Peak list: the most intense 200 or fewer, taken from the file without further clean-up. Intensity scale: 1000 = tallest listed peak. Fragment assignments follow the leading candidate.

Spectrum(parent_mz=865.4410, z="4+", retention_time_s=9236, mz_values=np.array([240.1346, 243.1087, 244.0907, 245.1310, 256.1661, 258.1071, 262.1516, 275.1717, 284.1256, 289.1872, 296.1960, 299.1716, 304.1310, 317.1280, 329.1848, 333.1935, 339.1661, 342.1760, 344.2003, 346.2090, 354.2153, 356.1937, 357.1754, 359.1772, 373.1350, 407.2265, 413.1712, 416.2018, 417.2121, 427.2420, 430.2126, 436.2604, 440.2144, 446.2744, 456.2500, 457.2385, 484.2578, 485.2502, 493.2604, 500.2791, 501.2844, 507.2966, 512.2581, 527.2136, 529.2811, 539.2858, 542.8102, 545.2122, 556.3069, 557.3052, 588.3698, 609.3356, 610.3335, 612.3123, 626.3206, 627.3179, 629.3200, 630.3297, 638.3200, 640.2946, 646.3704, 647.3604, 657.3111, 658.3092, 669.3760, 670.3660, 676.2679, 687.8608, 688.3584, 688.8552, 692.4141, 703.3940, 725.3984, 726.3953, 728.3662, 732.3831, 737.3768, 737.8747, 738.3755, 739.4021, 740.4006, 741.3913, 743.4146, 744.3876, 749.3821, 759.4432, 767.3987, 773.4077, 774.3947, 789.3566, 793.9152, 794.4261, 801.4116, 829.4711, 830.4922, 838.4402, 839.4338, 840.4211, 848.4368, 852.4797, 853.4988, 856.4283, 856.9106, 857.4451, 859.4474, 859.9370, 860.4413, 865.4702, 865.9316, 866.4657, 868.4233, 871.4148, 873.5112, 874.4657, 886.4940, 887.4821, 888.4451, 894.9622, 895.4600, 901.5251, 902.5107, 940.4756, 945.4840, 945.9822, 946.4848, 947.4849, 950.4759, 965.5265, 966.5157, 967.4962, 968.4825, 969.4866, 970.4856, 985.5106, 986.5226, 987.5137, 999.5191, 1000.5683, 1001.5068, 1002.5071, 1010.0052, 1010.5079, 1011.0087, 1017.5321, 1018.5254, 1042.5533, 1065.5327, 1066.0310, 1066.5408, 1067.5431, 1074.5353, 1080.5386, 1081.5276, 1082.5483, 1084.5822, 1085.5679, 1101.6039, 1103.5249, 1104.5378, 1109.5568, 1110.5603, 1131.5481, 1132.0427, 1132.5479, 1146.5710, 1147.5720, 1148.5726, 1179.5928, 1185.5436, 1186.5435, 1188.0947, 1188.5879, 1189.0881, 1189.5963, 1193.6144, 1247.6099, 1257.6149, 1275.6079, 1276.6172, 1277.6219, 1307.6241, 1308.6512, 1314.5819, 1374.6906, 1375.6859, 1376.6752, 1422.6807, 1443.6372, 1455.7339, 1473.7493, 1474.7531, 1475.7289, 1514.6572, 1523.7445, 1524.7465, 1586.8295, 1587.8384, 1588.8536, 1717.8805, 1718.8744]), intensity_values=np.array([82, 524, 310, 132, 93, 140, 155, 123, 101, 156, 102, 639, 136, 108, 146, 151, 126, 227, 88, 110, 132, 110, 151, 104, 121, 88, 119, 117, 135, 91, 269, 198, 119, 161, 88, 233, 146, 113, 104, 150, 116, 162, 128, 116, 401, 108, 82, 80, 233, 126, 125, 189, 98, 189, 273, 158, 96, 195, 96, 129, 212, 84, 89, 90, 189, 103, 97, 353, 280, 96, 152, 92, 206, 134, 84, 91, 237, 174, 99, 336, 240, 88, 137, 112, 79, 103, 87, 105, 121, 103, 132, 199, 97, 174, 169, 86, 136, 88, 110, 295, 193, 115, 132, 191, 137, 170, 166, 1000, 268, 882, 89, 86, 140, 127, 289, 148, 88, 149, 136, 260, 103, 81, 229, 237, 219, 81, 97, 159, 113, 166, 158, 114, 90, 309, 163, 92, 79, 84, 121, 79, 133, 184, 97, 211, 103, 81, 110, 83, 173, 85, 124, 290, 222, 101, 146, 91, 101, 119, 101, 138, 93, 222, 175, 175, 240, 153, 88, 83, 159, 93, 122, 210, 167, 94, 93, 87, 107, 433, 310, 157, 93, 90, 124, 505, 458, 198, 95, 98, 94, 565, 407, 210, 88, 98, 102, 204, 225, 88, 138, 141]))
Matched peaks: 289.1872 y3 | 436.2604 y4 | 507.2966 y5 | 692.4141 y6 | 829.4711 y7 | 886.4940 y8 | 1017.5321 y9 | 1146.5710 y10 | 1275.6079 y11 | 638.3200 y11^2 | 1374.6906 y12 | 1473.7493 y13 | 737.3768 y13^2 | 1586.8295 y14 | 793.9152 y14^2 | 1717.8805 y15 | 859.4474 y15^2 | 894.9622 y16^2 | 945.4840 y17^2 | 1010.0052 y18^2 | 1131.5481 y20^2 | 1188.0947 y21^2 | 1010.5079 y27^3 | 299.1716 b3 | 430.2126 b4 | 529.2811 b5 | 630.3297 b6 | 743.4146 b7 | 857.4451 b8 | 985.5106 b9 | 1084.5822 b10 | 1257.6149 y11-H2O | 1455.7339 y13-H2O | 728.3662 y13-H2O^2 | 1001.5068 y18-NH3^2 | 1065.5327 y19-NH3^2 | 1179.5928 y21-NH3^2 | 512.2581 b5-NH3 | 612.3123 b6-H2O | 725.3984 b7-H2O | 839.4338 b8-H2O | 840.4211 b8-NH3 | 967.4962 b9-H2O | 968.4825 b9-NH3 | 501.2844 a5 | 243.1087 NQ internal | 244.0907 DQ internal | 245.1310 MI internal | 258.1071 QE internal | 304.1310 TAM internal | 317.1280 GQM internal | 329.1848 TIN internal | 342.1760 NQV internal | 344.2003 MIV internal | 356.1937 INQ internal | 357.1754 LDQ internal | 359.1772 QMV internal | 373.1350 DQE internal | 457.2385 TINQ internal | 726.3953 b7-H2O+i | 737.8747 y13^2+i | 738.3755 y13^2+2i | 895.4600 y16^2+i | 945.9822 y17^2+i | 946.4848 y17^2+2i | 969.4866 b9-NH3+i | 970.4856 b9-NH3+2i | 986.5226 b9+i | 1066.0310 y19-NH3^2+i | 1066.5408 y19-NH3^2+2i | 1132.0427 y20^2+i | 1132.5479 y20^2+2i | 1147.5720 y10+i | 1148.5726 y10+2i | 1188.5879 y21^2+i | 1189.0881 y21^2+2i | 1189.5963 y21^2+3i | 1276.6172 y11+i | 1277.6219 y11+2i | 1375.6859 y12+i | 1474.7531 y13+i | 1587.8384 y14+i | 1588.8536 y14+2i | 1718.8744 y15+i
Proposed sequence: LGQMVTINQVLDQETAMIVVEEMGHK[Carbamidomethyl]AFAAK
Confidence: moderate

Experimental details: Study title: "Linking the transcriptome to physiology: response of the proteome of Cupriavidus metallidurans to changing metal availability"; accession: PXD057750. Sample: Cupriavidus metallidurans CH34. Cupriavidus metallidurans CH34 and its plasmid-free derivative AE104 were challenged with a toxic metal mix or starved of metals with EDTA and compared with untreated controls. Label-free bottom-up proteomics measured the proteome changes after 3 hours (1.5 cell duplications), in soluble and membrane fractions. Sample conditions: medium: Tris-buffered mineral salt medium with sodium gluconate. Digested with trypsin. Spectra were recorded on Orbitrap Exploris 480 using HCD fragmentation.